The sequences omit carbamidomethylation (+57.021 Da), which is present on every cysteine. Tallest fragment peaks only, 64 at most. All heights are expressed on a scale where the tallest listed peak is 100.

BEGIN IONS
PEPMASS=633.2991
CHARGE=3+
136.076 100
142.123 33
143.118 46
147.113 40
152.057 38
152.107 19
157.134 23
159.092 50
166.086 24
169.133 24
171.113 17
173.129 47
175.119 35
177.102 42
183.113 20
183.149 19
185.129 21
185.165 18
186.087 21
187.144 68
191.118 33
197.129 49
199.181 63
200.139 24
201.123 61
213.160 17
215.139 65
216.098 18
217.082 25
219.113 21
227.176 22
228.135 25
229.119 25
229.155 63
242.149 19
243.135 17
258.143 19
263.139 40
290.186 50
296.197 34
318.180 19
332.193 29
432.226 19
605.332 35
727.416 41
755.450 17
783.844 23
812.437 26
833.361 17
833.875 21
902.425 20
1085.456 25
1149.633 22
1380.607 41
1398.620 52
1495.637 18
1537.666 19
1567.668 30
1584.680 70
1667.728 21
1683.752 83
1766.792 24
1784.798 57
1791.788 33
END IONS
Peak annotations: 147.113 y1+ +K, 332.193 y3+ +GQ, 1085.456 y9+, 1398.620 y12+ +ALE, 1584.680 y14+ +AD, 1683.752 y15+ +V, 1784.798 y16+ +T, 215.139 b2+ +LT, 258.143 y2-NH3+, 1380.607 y12-H2O+, 1495.637 y13-H2O+, 1567.668 y14-NH3+, 783.844 y14-H2O++, 1766.792 y16-H2O+, 197.129 b2-H2O+, 296.197 b3-H2O+, 187.144 a2+
Match: LTVADALEPVQFEDGQK plus a calcium ion in place of two protons (+37.947 Da), site not determined [40%]
Neutral mass: 1896.875 Da

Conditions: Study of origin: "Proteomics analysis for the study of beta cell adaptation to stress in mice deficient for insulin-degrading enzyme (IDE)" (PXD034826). Taxonomy: Mus musculus. Conditions of this sample: strain: NOD; material: pancreatic islets. Enzyme used for proteolysis: trypsin. Spectra were acquired on timsTOF. Multiply charged fragments may be listed at their singly charged m/z, since the data were charge-deconvoluted.